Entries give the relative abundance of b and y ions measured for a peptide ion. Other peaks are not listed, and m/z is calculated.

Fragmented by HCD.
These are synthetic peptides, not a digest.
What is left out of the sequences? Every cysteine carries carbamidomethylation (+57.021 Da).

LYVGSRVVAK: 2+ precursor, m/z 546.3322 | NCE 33
  147.113/16 = y(1)+
  218.150/11 = y(2)+
  277.155/42 = b(2)+
  317.218/2 = y(3)+
  358.724/1 = y(7)++
  376.223/2 = b(3)+
  408.259/19 = y(8)++
  489.790/27 = y(9)++
  572.388/1 = y(5)+
  659.420/5 = y(6)+
  676.378/3 = b(6)+
  716.441/68 = y(7)+
  775.446/5 = b(7)+
  815.510/100 = y(8)+
  874.515/11 = b(8)+
  945.552/13 = b(9)+
  978.573/22 = y(9)+

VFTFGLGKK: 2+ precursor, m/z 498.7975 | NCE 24
  147.113/5 = y(1)+
  247.144/35 = b(2)+
  332.229/3 = y(3)+
  348.192/9 = b(3)+
  375.729/11 = y(7)++
  445.313/1 = y(4)+
  449.263/22 = y(8)++
  502.335/13 = y(5)+
  649.403/20 = y(6)+
  750.451/100 = y(7)+
  850.482/1 = b(8)+
  897.519/18 = y(8)+

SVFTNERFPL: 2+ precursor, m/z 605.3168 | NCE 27
  187.108/45 = b(2)+
  229.155/53 = y(2)+
  334.176/11 = b(3)+
  376.223/9 = y(3)+
  435.224/4 = b(4)+
  438.732/4 = y(7)++
  491.243/2 = b(8)++
  512.267/34 = y(8)++
  532.324/13 = y(4)+
  661.367/16 = y(5)+
  775.410/52 = y(6)+
  834.410/11 = b(7)+
  876.457/72 = y(7)+
  981.479/25 = b(8)+
  1023.526/100 = y(8)+

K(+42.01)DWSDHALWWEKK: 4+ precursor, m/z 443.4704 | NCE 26
  138.108/6 = y(2)++
  147.113/16 = y(1)+
  275.208/29 = y(2)+
  286.140/37 = b(2)+
  295.668/10 = y(4)++
  366.535/24 = y(8)+++
  388.708/11 = y(5)++
  394.517/4 = b(9)+++
  404.250/32 = y(3)+
  404.877/3 = y(9)+++
  406.172/24 = b(6)++
  433.888/10 = y(10)+++
  441.691/35 = b(7)++
  445.250/11 = y(6)++
  472.219/10 = b(3)+
  480.769/21 = y(7)++
  495.914/18 = y(11)+++
  498.233/14 = b(8)++
  534.256/25 = y(12)+++
  542.256/6 = b(12)+++
  549.298/25 = y(8)++
  559.251/3 = b(4)+
  590.330/52 = y(4)+
  606.812/11 = y(9)++
  650.328/100 = y(10)++
  674.278/9 = b(5)+
  684.312/1 = b(10)++
  743.367/4 = y(11)++
  776.409/21 = y(5)+
  811.337/2 = b(6)+
  882.374/9 = b(7)+
  889.493/6 = y(6)+
  960.530/6 = y(7)+
  995.458/19 = b(8)+
  1181.537/3 = b(9)+

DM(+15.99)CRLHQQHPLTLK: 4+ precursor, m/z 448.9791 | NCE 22
  147.113/8 = y(1)+
  260.197/1 = y(2)+
  263.070/1 = b(2)+
  286.194/100 = y(5)++
  290.104/2 = b(4)++
  361.245/10 = y(3)+
  367.877/1 = y(9)+++
  408.178/15 = b(9)+++
  415.176/4 = b(6)++
  457.605/2 = y(11)+++
  474.329/4 = y(4)+
  478.224/4 = b(11)+++
  479.205/3 = b(7)++
  510.949/22 = y(12)+++
  511.906/13 = b(12)+++
  543.234/11 = b(8)++
  549.601/2 = b(13)+++
  551.312/4 = y(9)++
  559.961/3 = y(13)+++
  571.381/18 = y(5)+
  579.201/2 = b(4)+
  611.764/60 = b(9)++
  716.832/1 = b(11)++
  767.356/5 = b(12)++

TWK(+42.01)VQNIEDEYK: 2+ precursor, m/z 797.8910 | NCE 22
  147.113/10 = y(1)+
  288.134/45 = b(2)+
  310.176/14 = y(2)+
  439.219/6 = y(3)+
  458.240/64 = b(3)+
  554.246/14 = y(4)+
  557.308/36 = b(4)+
  654.328/70 = y(10)++
  683.288/26 = y(5)+
  685.367/10 = b(5)+
  747.367/18 = y(11)++
  796.372/11 = y(6)+
  799.410/4 = b(6)+
  910.415/33 = y(7)+
  912.494/13 = b(7)+
  1038.474/76 = y(8)+
  1041.536/6 = b(8)+
  1137.542/100 = y(9)+
  1285.606/5 = b(10)+
  1307.648/77 = y(10)+
  1448.669/3 = b(11)+

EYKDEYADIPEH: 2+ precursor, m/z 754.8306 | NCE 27
  156.077/46 = y(1)+
  285.119/6 = y(2)+
  293.113/2 = b(2)+
  382.172/100 = y(3)+
  421.208/3 = b(3)+
  495.256/28 = y(4)+
  536.235/8 = b(4)+
  608.778/32 = y(10)++
  610.283/10 = y(5)+
  665.278/6 = b(5)+
  681.320/18 = y(6)+
  690.309/14 = y(11)++
  828.341/4 = b(6)+
  844.384/16 = y(7)+
  899.378/4 = b(7)+
  973.426/10 = y(8)+
  1014.405/14 = b(8)+
  1088.453/25 = y(9)+
  1127.489/22 = b(9)+
  1216.548/6 = y(10)+
  1224.542/2 = b(10)+
  1353.584/7 = b(11)+

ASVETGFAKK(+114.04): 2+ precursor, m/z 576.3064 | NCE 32
  159.076/17 = b(2)+
  258.145/6 = b(3)+
  261.156/22 = y(1)+
  387.187/11 = b(4)+
  389.251/42 = y(2)+
  460.288/36 = y(3)+
  607.356/23 = y(4)+
  664.378/73 = y(5)+
  765.425/100 = y(6)+
  894.468/68 = y(7)+
  993.536/10 = y(8)+
  1080.568/3 = y(9)+

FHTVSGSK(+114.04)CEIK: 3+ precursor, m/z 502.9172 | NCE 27
  147.113/62 = y(1)+
  260.197/53 = y(2)+
  275.139/4 = y(4)++
  285.135/100 = b(2)+
  386.182/20 = b(3)+
  389.239/11 = y(3)+
  396.208/17 = y(5)++
  439.724/19 = y(6)++
  468.234/14 = y(7)++
  479.741/11 = b(8)++
  485.251/23 = b(4)+
  511.750/29 = y(8)++
  549.270/70 = y(4)+
  559.756/6 = b(9)++
  572.283/11 = b(5)+
  611.808/32 = y(10)++
  624.277/20 = b(10)++
  629.304/21 = b(6)+
  680.338/19 = y(11)++
  716.336/16 = b(7)+
  791.408/16 = y(5)+
  878.440/7 = y(6)+
  935.461/10 = y(7)+
  1022.494/28 = y(8)+

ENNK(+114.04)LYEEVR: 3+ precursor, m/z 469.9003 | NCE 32
  175.119/18 = y(1)+
  244.093/4 = b(2)+
  274.187/32 = y(2)+
  348.172/3 = y(5)++
  357.182/2 = b(5)++
  358.136/2 = b(3)+
  403.230/26 = y(3)+
  532.273/75 = y(4)+
  600.274/5 = b(4)+
  695.336/100 = y(5)+
  713.358/4 = b(5)+
  808.420/17 = y(6)+

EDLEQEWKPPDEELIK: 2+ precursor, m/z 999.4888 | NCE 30
  147.113/11 = y(1)+
  245.077/7 = b(2)+
  260.197/10 = y(2)+
  358.161/7 = b(3)+
  373.281/5 = y(3)+
  487.203/7 = b(4)+
  502.324/4 = y(4)+
  615.262/7 = b(5)+
  631.366/9 = y(5)+
  744.305/19 = b(6)+
  746.393/2 = y(6)+
  756.391/4 = y(12)++
  813.352/6 = b(13)++
  820.912/3 = y(13)++
  843.446/6 = y(7)+
  869.894/2 = b(14)++
  877.454/9 = y(14)++
  930.384/12 = b(7)+
  940.499/100 = y(8)+
  1058.479/5 = b(8)+
  1068.594/19 = y(9)+
  1155.532/2 = b(9)+
  1254.673/11 = y(10)+
  1367.611/2 = b(11)+
  1383.715/5 = y(11)+
  1511.774/1 = y(12)+
  1625.697/2 = b(13)+
  1738.781/2 = b(14)+